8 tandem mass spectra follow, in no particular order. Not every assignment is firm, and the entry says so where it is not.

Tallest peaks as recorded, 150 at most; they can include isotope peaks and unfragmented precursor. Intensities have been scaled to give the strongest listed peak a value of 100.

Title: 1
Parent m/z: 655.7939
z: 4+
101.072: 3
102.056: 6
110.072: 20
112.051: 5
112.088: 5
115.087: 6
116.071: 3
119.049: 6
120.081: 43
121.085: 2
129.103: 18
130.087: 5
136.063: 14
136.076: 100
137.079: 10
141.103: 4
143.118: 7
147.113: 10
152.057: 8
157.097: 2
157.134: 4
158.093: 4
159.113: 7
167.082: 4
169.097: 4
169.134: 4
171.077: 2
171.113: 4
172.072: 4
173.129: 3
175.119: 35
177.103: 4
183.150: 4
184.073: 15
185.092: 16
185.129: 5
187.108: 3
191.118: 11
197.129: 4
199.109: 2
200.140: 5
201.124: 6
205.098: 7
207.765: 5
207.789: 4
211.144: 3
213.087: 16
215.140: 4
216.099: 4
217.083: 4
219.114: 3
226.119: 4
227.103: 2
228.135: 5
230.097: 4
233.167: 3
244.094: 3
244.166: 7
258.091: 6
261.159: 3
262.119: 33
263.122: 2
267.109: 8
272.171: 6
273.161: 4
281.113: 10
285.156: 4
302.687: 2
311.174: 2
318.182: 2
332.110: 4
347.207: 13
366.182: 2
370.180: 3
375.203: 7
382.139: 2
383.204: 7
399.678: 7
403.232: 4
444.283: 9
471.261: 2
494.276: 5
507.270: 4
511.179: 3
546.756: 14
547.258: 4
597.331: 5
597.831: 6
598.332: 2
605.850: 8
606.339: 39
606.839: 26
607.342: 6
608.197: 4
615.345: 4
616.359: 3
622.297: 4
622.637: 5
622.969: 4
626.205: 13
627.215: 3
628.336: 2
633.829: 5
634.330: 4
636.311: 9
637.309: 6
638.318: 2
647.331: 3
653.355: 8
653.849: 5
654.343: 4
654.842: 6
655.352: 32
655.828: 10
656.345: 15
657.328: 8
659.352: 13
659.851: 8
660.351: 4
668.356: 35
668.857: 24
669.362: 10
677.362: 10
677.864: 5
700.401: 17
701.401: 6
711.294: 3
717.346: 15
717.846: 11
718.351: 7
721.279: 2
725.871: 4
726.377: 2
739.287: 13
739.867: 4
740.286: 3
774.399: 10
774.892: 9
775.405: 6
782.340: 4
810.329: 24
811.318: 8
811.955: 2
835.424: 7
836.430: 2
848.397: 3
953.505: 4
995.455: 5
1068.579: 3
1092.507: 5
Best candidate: HEDEDLAYPDPERPSS(+79.97)PSLLDR picked at isotope +2
Confidence in the match: 0.75
Close rivals: HEDEDLAYPDPERPS(+79.97)SPSLLDR picked at isotope +2 0.20
Fragment annotation for the first candidate: 136.076 imm Y; 175.119 y1; 668.356 y12-H3PO4(2+); 810.329 b7; 668.857 y12-H3PO4(2+) M+1; 110.072 imm H; 700.401 y6; 717.346 y12(2+); 739.287 b6; 626.205 b5; 717.846 y12(2+) M+1; 137.079 imm Y M+1; 669.362 y12-H3PO4(2+) M+2; 774.399 y14-H3PO4(2+); 267.109 b2; 718.351 y12(2+) M+2; 383.204 int(PER); 701.401 y6 M+1; 102.056 imm E; 112.088 imm R-NH3; 608.197 b5-H2O; 158.093 y1-NH3; 953.505 y9-H3PO4; 725.871 y13-H3PO4(2+); 403.232 y3; 711.294 a6; 511.179 b4; 740.286 b6 M+1; 721.279 b6-H2O; 382.139 b3; 726.377 y13-H3PO4(2+) M+1

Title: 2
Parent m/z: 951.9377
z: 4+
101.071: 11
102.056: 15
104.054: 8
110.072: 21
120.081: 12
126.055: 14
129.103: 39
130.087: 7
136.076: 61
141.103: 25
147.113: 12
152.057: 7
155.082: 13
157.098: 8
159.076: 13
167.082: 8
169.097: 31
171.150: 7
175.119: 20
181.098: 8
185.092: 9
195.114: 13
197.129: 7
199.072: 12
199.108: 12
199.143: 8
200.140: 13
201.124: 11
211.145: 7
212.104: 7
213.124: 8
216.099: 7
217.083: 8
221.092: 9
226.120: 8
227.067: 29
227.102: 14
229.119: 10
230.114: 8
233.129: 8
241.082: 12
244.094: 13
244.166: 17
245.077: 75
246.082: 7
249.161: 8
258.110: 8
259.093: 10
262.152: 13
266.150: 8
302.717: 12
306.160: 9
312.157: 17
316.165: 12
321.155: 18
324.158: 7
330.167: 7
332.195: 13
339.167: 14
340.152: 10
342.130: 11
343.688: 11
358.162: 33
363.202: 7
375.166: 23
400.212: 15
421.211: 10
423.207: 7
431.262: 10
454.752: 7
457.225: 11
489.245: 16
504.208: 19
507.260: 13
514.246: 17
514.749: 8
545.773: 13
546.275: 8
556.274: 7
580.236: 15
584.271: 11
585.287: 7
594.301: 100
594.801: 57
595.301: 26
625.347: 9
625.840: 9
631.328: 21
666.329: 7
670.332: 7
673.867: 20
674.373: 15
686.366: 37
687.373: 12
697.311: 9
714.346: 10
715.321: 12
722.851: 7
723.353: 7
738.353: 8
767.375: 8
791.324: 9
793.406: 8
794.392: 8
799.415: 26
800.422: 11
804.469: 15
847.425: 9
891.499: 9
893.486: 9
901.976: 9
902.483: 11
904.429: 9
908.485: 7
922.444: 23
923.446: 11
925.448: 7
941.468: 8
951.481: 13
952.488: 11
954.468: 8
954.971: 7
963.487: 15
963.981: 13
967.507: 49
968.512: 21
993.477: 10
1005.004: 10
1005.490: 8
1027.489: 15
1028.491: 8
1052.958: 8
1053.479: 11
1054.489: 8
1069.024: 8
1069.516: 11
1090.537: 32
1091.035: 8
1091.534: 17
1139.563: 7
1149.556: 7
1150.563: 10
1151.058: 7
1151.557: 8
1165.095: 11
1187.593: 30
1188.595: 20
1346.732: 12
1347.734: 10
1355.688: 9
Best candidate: NS(+79.97)PTTMTPLPYNEPPPEYPGPSPAPPAEETSLSTR picked at isotope +2
Confidence in the match: 0.35
Close rivals: NSPTTMT(+79.97)PLPYNEPPPEYPGPSPAPPAEETSLSTR picked at isotope +2 0.15; NSPTTMTPLPYNEPPPEY(+79.97)PGPSPAPPAEETSLSTR picked at isotope +2 0.10; NSPTTMTPLPY(+79.97)NEPPPEYPGPSPAPPAEETSLSTR picked at isotope +2 0.10
Fragment annotation for the first candidate: 594.301 y11(2+); 136.076 imm Y; 594.801 y11(2+) M+1; 1090.537 y10; 1187.593 y11; 595.301 y11(2+) M+2; 375.166 int(PYN); 922.444 y8; 175.119 y1; 1188.595 y11 M+1; 504.208 int(PYNE); 1091.534 y10 M+1; 102.056 imm E; 339.167 int(PGPS); 507.260 int(PGPSPA); 545.773 y10(2+); 923.446 y8 M+1; 584.271 int(PPPEY); 714.346 int(PLPYNE); 421.211 int(EPPP); 993.477 y9; 1355.688 y13; 847.425 y17(2+); 266.150 int(PAP); 104.054 imm M; 793.406 y7; 546.275 y10(2+) M+1; 363.202 y3; 925.448 b9-H3PO4; 324.158 int(EPP)

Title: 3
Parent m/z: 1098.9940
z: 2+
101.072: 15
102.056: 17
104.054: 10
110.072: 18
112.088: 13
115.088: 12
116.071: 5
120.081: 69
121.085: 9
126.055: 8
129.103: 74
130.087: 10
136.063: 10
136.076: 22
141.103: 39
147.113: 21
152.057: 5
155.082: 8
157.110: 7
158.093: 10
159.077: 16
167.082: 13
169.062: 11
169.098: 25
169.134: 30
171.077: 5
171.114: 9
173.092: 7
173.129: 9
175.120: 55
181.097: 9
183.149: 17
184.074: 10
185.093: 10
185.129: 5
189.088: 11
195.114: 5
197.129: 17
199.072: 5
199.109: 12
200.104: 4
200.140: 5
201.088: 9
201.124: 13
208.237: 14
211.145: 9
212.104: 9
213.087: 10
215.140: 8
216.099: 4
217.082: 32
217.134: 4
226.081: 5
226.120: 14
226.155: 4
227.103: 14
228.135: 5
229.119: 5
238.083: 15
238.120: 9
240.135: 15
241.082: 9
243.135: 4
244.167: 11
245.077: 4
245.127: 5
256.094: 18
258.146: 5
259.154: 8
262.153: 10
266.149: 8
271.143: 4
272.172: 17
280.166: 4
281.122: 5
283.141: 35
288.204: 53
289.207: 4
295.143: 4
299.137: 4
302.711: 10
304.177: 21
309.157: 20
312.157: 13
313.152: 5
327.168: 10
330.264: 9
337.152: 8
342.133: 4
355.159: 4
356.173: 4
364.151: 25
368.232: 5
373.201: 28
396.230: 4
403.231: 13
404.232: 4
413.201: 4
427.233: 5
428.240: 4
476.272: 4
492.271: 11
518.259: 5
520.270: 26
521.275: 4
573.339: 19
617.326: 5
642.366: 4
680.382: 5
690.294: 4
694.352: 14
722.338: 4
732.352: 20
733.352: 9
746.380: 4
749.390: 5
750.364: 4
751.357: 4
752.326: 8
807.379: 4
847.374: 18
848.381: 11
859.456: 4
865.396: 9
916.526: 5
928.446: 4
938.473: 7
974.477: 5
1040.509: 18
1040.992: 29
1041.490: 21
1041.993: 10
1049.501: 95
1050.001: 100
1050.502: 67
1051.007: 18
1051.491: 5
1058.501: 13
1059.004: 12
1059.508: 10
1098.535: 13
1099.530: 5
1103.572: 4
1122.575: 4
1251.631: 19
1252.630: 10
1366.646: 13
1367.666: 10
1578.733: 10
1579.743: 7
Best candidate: RFS(+79.97)FPDDIAEEEAFTVSR picked at isotope +1
Confidence in the match: 0.99
Bond coverage: 8 of 17
Fragment annotation: 1050.001 p-H3PO4(2+) M+1; 1049.501 p-H3PO4(2+); 120.081 imm F; 1050.502 p-H3PO4(2+) M+2; 175.120 y1; 373.201 b3-H3PO4; 520.270 b4-H3PO4; 304.177 b2; 732.352 b6-H3PO4; 1251.631 y11; 847.374 b7-H3PO4; 1051.007 p-H3PO4(2+) M+3; 102.056 imm E; 1366.646 y12; 112.088 imm R-NH3; 848.381 b7-H3PO4 M+1; 262.153 y2; 158.093 y1-NH3; 1252.630 y11 M+1; 1578.733 y14; 733.352 b6-H3PO4 M+1; 121.085 imm F M+1; 1579.743 y14 M+1; 157.110 y1-H2O; 938.473 y8; 617.326 b5-H3PO4; 245.127 y2-NH3; 680.382 y6; 521.275 b4-H3PO4 M+1

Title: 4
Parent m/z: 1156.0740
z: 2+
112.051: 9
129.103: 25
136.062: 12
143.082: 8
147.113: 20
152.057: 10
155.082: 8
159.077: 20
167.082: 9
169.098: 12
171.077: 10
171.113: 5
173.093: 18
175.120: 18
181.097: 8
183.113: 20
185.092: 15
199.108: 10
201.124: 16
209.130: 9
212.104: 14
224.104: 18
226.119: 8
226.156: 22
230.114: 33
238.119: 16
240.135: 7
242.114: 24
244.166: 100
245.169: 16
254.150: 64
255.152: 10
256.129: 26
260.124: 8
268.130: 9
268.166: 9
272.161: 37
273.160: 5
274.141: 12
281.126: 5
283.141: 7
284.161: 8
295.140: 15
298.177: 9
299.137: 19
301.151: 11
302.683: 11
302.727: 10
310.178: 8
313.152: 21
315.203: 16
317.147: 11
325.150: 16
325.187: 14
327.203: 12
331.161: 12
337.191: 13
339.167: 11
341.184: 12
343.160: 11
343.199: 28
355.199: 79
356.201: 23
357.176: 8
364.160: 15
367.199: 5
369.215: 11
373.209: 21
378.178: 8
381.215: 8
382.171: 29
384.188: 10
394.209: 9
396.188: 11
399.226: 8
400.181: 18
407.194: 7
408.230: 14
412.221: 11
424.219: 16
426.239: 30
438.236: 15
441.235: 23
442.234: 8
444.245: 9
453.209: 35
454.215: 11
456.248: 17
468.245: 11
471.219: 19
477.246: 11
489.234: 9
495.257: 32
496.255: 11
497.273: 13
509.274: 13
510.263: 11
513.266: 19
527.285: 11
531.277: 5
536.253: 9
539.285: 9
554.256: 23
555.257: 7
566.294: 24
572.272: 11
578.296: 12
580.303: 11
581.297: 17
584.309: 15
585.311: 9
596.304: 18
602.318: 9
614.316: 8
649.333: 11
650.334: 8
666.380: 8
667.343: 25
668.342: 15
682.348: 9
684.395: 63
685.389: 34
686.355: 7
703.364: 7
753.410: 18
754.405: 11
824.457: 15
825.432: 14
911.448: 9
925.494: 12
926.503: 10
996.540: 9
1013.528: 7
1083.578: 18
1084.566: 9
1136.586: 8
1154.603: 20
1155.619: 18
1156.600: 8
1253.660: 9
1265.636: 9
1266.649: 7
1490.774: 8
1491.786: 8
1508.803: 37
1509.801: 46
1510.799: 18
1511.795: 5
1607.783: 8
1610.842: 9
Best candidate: LSAASTATPSAVASATAS(+79.97)PTLEPK picked at isotope +2
Confidence in the match: 0.98
Bond coverage: 10 of 23
Fragment annotation: 244.166 y2; 355.199 y3-H2O; 254.150 b3-H2O; 684.395 y6; 1509.801 y16-H3PO4 M+1; 1508.803 y16-H3PO4; 272.161 b3; 230.114 int(SAA); 426.239 int(PSAVA); 343.199 b4; 256.129 int(PSA); 129.103 y1-H2O; 242.114 int(AST-H2O); 441.235 int(PTLE); 356.201 y3-H2O M+1; 226.156 y2-H2O; 373.209 y3; 147.113 y1; 183.113 b2-H2O; 513.266 b6-H2O; 753.410 y7-H3PO4; 1083.578 y11-H3PO4; 1510.799 y16-H3PO4 M+2; 315.203 a4; 201.124 b2; 238.119 int(PSA-H2O); 245.169 y2 M+1; 584.309 b7-H2O; 824.457 y8-H3PO4; 212.104 int(SAA-H2O); 325.187 b4-H2O; 925.494 y9-H3PO4; 331.161 int(AAST); 274.141 int(TAT); 317.147 int(SAAS); 412.221 b5-H2O; 255.152 b3-H2O M+1; 926.503 y9-H3PO4 M+1; 996.540 y10-H3PO4; 602.318 b7; 585.311 b7-H2O M+1; 260.124 int(AST); 357.176 int(ATPS); 666.380 y6-H2O; 442.234 int(PTLE) M+1; 703.364 b8; 1511.795 y16-H3PO4 M+3; 531.277 b6

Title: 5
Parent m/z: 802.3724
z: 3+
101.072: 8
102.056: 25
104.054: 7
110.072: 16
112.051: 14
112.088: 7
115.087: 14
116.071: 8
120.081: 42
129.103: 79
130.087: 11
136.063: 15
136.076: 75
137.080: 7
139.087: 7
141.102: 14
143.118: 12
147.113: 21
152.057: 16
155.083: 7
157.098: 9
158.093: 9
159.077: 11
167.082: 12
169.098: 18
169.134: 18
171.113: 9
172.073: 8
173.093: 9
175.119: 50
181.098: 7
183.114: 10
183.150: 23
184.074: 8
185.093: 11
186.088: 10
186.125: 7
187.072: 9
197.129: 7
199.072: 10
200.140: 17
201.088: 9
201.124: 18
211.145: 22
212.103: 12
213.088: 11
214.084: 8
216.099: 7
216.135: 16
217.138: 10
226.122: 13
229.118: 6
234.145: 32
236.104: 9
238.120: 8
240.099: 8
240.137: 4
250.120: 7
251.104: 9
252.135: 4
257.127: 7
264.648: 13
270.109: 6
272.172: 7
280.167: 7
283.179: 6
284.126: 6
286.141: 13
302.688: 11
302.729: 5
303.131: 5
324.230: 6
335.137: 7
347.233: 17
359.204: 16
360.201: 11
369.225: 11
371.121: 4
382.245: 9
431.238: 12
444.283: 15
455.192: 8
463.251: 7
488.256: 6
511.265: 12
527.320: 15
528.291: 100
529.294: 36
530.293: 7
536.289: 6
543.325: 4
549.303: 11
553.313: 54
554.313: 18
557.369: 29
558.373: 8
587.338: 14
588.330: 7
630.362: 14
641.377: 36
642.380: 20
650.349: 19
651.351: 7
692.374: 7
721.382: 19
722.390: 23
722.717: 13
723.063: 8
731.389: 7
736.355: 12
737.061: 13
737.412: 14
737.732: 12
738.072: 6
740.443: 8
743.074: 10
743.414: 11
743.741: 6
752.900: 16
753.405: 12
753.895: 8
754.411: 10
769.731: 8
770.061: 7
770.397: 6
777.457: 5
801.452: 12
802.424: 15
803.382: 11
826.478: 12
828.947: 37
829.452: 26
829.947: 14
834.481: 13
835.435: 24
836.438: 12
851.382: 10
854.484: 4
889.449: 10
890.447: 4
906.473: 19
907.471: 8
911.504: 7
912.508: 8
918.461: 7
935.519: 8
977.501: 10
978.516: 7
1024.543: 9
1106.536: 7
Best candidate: ASKPS(+79.97)TPATGTFAEAANATTTTAR picked at isotope +2
Confidence in the match: 0.45
Close rivals: ASKPST(+79.97)PATGTFAEAANATTTTAR picked at isotope +2 0.35
Fragment annotation for the first candidate: 175.119 y1; 120.081 imm F; 102.056 imm E; 835.435 y8; 722.390 b8-H3PO4; 721.382 y7; 650.349 y6; 906.473 y9; 836.438 y8 M+1; 159.077 b2; 549.303 y5; 889.449 y9-NH3; 977.501 y10; 158.093 y1-NH3; 907.471 y9 M+1; 112.088 imm R-NH3; 651.351 y6 M+1; 918.461 y19-NH3(2+); 1106.536 y11; 890.447 y9-NH3 M+1

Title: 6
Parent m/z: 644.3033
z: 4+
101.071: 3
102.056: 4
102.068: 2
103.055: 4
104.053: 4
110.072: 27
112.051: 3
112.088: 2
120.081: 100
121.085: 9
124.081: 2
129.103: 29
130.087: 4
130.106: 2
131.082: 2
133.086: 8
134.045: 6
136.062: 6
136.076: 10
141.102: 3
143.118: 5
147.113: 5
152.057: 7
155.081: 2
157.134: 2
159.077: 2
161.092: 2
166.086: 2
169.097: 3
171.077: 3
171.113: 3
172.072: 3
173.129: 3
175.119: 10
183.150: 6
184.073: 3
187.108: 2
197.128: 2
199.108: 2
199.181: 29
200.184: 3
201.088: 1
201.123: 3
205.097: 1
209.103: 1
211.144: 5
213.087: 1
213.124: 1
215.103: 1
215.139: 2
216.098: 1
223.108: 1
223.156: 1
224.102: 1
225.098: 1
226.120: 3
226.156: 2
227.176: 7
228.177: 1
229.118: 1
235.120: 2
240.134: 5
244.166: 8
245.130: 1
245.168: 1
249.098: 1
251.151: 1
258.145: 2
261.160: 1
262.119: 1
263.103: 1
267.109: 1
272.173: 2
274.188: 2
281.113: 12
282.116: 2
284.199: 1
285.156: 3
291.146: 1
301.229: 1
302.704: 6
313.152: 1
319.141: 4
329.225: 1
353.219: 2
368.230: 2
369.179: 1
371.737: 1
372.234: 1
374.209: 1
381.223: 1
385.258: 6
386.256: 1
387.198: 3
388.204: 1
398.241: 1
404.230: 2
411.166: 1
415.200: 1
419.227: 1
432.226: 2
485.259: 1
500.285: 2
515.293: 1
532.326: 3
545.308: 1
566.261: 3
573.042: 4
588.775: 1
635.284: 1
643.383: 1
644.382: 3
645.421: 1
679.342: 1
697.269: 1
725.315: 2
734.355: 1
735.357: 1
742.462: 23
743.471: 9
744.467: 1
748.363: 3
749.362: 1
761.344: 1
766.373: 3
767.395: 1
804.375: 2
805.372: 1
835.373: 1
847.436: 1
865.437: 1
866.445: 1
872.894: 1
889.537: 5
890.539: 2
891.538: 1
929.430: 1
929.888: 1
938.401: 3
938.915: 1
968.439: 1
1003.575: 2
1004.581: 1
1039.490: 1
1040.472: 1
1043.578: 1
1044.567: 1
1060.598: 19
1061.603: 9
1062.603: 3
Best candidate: LGEHELSVTSASGEHADSGDNVHPK picked at isotope +1
Confidence in the match: 0.90
Bond coverage: 12 of 24
Fragment annotation: 129.103 y1-H2O; 110.072 imm H; 244.166 y2; 147.113 y1; 143.118 a2; 130.087 y1-NH3; 102.056 imm E; 766.373 b7; 171.113 b2; 748.363 b7-H2O; 566.261 b5; 226.156 y2-H2O; 130.106 y1-H2O M+1; 725.315 y14(2+); 679.342 b6; 865.437 b8; 1039.490 y10; 381.223 y3; 866.445 b8 M+1; 588.775 y11(2+); 245.168 y2 M+1; 749.362 b7-H2O M+1; 968.439 y9; 847.436 b8-H2O

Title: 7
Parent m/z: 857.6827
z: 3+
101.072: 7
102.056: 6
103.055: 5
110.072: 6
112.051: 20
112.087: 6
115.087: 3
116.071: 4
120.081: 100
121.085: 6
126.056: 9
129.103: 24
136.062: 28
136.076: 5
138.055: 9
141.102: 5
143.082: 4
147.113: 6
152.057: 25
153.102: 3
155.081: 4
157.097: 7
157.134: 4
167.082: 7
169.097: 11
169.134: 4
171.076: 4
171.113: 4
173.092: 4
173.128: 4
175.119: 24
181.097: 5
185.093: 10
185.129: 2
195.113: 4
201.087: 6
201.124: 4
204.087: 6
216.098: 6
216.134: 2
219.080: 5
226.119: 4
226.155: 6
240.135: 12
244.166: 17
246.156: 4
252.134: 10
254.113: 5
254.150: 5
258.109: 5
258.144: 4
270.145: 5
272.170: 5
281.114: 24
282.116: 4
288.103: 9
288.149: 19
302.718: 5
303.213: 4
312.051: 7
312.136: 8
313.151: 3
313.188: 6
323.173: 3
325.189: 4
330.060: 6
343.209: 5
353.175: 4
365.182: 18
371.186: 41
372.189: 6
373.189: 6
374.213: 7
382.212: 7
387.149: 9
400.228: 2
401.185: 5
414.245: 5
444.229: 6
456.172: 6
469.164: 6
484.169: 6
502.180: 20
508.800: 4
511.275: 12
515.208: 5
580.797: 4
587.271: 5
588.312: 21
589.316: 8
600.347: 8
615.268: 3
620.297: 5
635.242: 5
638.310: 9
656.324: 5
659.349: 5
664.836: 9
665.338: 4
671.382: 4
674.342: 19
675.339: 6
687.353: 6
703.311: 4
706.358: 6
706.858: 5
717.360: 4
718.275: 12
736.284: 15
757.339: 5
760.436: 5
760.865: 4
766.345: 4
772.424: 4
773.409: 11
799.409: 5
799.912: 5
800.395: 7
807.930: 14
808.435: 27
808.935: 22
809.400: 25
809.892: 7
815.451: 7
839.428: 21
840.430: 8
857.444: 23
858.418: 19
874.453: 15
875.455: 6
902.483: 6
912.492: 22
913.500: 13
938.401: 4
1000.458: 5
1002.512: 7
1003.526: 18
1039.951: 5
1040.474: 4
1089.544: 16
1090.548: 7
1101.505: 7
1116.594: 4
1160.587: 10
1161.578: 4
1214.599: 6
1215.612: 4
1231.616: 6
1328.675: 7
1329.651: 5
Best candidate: RMT(+79.97)PST(+79.97)PMT(+79.97)PAASQTVYHQAR
Confidence in the match: 0.50
Close rivals: RMT(+79.97)PS(+79.97)TPMT(+79.97)PAASQTVYHQAR 0.45
Fragment annotation for the first candidate: 371.186 b3-H3PO4; 175.119 y1; 674.342 y5; 288.149 b2; 1089.544 y9; 874.453 y7; 736.284 b6-H3PO4; 240.135 int(PAA); 511.275 y4; 773.409 y6; 1160.587 y10; 664.836 y12(2+); 1090.548 y9 M+1; 1002.512 y8; 101.072 imm Q; 374.213 y3; 1328.675 y12; 1214.599 y11-NH3; 675.339 y5 M+1; 469.164 b3; 110.072 imm H; 372.189 b3-H3PO4 M+1; 112.087 imm R-NH3; 1231.616 y11; 875.455 y7 M+1; 706.358 y13-H3PO4(2+); 136.076 imm Y; 656.324 y12-NH3(2+); 706.858 y13-H3PO4(2+) M+1; 635.242 b5-H2O; 580.797 y10(2+); 665.338 y12(2+) M+1; 1215.612 y11-NH3 M+1; 246.156 y2

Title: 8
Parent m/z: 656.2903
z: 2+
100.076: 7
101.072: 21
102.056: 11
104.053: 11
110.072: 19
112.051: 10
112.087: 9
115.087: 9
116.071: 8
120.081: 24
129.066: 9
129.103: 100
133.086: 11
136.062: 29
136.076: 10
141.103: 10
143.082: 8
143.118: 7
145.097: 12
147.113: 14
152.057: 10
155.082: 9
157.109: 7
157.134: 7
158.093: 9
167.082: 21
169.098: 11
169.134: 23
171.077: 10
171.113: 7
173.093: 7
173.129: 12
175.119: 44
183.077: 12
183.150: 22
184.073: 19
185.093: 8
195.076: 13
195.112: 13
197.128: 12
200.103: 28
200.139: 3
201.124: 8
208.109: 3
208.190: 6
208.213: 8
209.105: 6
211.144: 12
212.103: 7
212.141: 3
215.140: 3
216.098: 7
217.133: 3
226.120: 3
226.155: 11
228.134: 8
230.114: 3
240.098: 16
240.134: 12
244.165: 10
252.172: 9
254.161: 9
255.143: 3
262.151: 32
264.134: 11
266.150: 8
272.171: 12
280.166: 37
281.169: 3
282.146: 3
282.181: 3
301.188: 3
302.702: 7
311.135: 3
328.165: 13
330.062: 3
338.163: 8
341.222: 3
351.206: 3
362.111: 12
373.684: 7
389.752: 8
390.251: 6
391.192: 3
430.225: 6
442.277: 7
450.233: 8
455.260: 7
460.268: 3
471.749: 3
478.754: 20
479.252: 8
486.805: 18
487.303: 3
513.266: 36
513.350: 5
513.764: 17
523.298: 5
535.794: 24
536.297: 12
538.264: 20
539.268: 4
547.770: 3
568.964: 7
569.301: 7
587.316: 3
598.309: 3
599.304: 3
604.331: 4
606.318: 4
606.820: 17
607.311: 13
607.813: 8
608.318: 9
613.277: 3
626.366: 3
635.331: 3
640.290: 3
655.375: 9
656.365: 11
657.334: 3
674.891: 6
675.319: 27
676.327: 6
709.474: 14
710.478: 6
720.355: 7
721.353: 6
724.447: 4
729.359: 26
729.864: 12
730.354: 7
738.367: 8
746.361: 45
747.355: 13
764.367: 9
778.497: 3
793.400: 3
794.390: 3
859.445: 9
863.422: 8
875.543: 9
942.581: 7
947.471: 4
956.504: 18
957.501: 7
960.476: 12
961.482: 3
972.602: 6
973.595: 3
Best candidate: TSS(+79.97)PLAHFESR
Confidence in the match: 0.80
Close rivals: TS(+79.97)SPLAHFESR 0.10
Fragment annotation for the first candidate: 746.361 y6; 175.119 y1; 513.266 y9-H3PO4(2+); 262.151 y2; 675.319 y5; 120.081 imm F; 538.264 y4; 478.754 y8(2+); 110.072 imm H; 956.504 y8; 513.764 y9-H3PO4(2+) M+1; 607.311 p-H3PO4(2+); 102.056 imm E; 171.077 b2-H2O; 112.087 imm R-NH3; 859.445 y7; 158.093 y1-NH3; 608.318 p-H3PO4(2+) M+2; 338.163 y5(2+); 607.813 p-H3PO4(2+) M+1; 479.252 y8(2+) M+1; 373.684 y6(2+); 957.501 y8 M+1; 157.109 y1-H2O; 430.225 y7(2+); 676.327 y5 M+1; 539.268 y4 M+1; 282.181 int(PLA); 391.192 y3

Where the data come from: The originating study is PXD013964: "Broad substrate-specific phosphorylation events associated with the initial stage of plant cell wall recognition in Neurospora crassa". In terms of species, the sample is from Neurospora crassa. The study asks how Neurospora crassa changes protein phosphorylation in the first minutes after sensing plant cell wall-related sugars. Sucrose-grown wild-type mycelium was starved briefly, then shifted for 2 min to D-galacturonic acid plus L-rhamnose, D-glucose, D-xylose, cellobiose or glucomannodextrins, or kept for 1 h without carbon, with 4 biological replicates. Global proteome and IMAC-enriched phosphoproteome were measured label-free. Proteolysis: trypsin. Measured on Q Exactive.